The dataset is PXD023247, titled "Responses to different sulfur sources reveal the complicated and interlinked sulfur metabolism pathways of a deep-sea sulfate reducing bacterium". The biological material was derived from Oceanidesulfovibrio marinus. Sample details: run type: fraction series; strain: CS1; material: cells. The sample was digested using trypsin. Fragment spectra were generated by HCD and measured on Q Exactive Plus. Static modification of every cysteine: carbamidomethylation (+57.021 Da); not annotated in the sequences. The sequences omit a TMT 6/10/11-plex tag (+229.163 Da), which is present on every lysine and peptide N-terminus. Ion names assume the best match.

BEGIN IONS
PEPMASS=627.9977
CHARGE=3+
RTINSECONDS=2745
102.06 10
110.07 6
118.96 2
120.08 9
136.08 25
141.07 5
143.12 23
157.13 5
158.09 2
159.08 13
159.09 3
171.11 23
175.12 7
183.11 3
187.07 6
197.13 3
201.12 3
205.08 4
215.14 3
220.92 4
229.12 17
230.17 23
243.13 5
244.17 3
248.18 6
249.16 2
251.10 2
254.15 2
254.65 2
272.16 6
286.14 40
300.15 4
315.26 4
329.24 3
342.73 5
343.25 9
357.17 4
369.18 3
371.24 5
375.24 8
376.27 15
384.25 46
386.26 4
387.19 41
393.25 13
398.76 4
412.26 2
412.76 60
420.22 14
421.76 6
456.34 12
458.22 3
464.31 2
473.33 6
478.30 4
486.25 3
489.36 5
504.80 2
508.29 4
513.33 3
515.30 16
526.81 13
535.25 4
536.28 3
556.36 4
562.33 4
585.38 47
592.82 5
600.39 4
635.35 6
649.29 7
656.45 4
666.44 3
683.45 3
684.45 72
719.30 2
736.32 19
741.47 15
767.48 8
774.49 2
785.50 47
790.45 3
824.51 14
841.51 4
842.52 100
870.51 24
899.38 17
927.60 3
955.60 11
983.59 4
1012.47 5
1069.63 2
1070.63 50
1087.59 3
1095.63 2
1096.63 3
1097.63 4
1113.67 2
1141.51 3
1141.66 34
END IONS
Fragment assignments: 102.06 is imm E, 136.08 is imm Y, 158.09 is y(1)-NH3, 175.12 is y(1), 230.17 is cleaved tag, 329.24 is b(1), 386.26 is b(2), 420.22 is y(4), 515.30 is b(3), 535.25 is y(5), 649.29 is y(6), 719.30 is y(7)-NH3, 736.32 is y(7), 741.47 is b(5), 842.52 is a(6), 870.51 is b(6), 899.38 is y(8), 955.60 is a(7), 983.59 is b(7), 1012.47 is y(9), 1141.51 is y(10)
Likeliest peptide: VGEIIEIYSNDSGTR
Conf.: almost certain, 99%
Next best: none
Calculated mass: 1880.9683 Da
Mass error: +1.6 ppm
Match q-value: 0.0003
Species: Oceanidesulfovibrio marinus